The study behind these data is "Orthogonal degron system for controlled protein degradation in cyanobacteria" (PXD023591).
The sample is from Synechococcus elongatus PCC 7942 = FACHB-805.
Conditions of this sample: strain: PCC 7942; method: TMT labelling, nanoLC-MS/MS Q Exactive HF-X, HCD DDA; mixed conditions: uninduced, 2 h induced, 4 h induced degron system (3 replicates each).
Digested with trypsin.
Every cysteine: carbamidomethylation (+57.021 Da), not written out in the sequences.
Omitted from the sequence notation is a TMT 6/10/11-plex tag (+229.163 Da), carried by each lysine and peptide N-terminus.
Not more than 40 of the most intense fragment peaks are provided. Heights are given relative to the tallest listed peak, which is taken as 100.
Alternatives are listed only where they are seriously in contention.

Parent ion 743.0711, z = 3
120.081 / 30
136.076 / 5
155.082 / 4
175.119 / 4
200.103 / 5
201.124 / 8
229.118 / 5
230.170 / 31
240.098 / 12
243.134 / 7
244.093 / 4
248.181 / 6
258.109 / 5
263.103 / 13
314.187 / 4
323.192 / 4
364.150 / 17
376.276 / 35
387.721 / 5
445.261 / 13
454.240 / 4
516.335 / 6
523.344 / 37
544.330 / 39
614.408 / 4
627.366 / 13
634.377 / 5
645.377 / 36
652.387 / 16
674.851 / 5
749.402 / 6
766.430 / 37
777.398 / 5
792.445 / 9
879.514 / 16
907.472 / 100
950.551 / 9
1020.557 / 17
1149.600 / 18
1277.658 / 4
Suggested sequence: GGTVTFDLEQAINEFK
Conf.: confident
Close rivals: none
Modified residues: only the fixed ones
Monoisotopic mass: 2226.1938 Da
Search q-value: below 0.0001
Species: Synechococcus elongatus
Observed mass: 2226.191 Da
Peaks accounted for: {"b7": 907.47, "b4": 544.33, "y4": 766.43, "y2": 523.34, "b5": 645.38, "y1": 376.28, "cleaved tag": 230.17, "F immonium": 120.08, "b9": 1149.60, "internal TFD": 364.15, "b8": 1020.56, "y3": 652.39, "y5": 879.51, "internal FD": 263.10, "b3": 445.26, "b5-18": 627.37, "internal EQ-18": 240.10, "b6": 792.45, "y6": 950.55, "internal TV": 201.12, "internal LE": 243.13, "a4": 516.34, "y4-17": 749.40, "y3-18": 634.38, "internal EQ": 258.11, "internal DL": 229.12, "internal QA": 200.10, "b10": 1277.66, "internal NE": 244.09}